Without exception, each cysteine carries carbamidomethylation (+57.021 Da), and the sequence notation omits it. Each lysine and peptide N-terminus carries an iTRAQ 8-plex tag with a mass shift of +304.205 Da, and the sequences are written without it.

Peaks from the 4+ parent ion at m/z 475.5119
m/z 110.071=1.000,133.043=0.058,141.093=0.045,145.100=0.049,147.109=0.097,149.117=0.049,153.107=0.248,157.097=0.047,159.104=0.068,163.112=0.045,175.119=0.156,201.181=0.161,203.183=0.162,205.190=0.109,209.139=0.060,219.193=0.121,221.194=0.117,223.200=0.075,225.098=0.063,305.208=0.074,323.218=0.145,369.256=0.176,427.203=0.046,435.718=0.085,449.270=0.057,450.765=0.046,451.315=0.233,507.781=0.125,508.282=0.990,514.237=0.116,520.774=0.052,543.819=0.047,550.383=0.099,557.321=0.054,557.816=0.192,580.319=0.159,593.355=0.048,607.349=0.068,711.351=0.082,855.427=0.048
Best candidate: KCFDLISHDR
Conf.: 99%
Close rivals: none
Elemental formula: C69[13C]14H135N23[15N]2O23S; Precursor mass error: -5.7 ppm; Explained intensity: 32%; Backbone bonds with an ion: 7 of 9; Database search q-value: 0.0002
Identified fragments:
m/z 110.071=1.000 [imm(H)],133.043=0.058 [imm(C(cam))],141.093=0.045 [?],145.100=0.049 [?],147.109=0.097 [?],149.117=0.049 [?],153.107=0.248 [?],157.097=0.047 [?],159.104=0.068 [?],163.112=0.045 [?],175.119=0.156 [y1],201.181=0.161 [?],203.183=0.162 [?],205.190=0.109 [?],209.139=0.060 [?],219.193=0.121 [?],221.194=0.117 [?],223.200=0.075 [?],225.098=0.063 [?],305.208=0.074 [?],323.218=0.145 [?],369.256=0.176 [b1^2],427.203=0.046 [y3],435.718=0.085 [?],449.270=0.057 [b2^2],450.765=0.046 [?],451.315=0.233 [?],507.781=0.125 [?],508.282=0.990 [?],514.237=0.116 [y4],520.774=0.052 [?],543.819=0.047 [?],550.383=0.099 [?],557.321=0.054 [?],557.816=0.192 [?],580.319=0.159 [b4^2],593.355=0.048 [?],607.349=0.068 [?],711.351=0.082 [?],855.427=0.048 [y7]

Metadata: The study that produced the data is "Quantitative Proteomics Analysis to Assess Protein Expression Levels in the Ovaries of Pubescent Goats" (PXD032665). Sample organism: Capra hircus. Recorded for this sample: strain: Anhui white goat; material: ovary; itraq mix: prepubertal and pubertal ovaries. Digestion protease: trypsin. MS/MS acquired on Q Exactive HF.